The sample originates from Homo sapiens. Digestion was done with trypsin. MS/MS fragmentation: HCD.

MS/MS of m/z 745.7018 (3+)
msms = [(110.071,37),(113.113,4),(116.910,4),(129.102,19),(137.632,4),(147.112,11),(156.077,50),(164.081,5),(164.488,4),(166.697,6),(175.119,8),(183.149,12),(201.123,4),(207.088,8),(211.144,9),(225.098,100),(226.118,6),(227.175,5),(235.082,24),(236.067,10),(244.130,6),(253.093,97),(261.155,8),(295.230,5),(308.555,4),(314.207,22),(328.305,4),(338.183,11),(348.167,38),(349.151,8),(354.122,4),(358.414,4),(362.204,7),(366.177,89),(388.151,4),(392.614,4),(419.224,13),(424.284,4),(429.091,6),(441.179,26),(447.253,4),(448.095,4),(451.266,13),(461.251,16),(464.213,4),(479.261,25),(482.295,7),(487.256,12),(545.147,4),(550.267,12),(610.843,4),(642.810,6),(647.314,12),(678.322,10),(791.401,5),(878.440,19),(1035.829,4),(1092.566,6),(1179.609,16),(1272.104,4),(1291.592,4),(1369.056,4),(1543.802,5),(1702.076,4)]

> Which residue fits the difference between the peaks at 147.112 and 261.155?
The gap amounts to 114.043; the matching residue is asparagine (N) at residue mass 114.043.

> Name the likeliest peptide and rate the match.
1. N(+0.98)HILPPMDHSTISLQMGTNK (prob. 99%)

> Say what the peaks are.
immonium H: 110.07
y1-H2O: 129.10
y1: 147.11
LP-CO internal: 183.15
IS internal: 201.12
LP internal: 211.14
a2: 225.10
IL internal: 227.18
b2-H2O: 235.08
b2-NH3: 236.07
y2-NH3: 244.13
b2: 253.09
y2: 261.16
ISL internal: 314.21
a3: 338.18
b3-H2O: 348.17
b3-NH3: 349.15
y3: 362.20
b3: 366.18
y4: 419.22
PPMD internal: 441.18
a4: 451.27
b4-H2O: 461.25
b4: 479.26
y9-H2O 2+: 487.26
y5: 550.27
y6: 678.32
y7: 791.40
y8: 878.44
y10: 1092.57
y11: 1179.61

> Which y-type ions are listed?
y1, y2, y3, y4, y5, y6, y7, y8, y10 and y11.

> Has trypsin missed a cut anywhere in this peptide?
No site was missed.

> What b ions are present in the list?
b2, b3 and b4.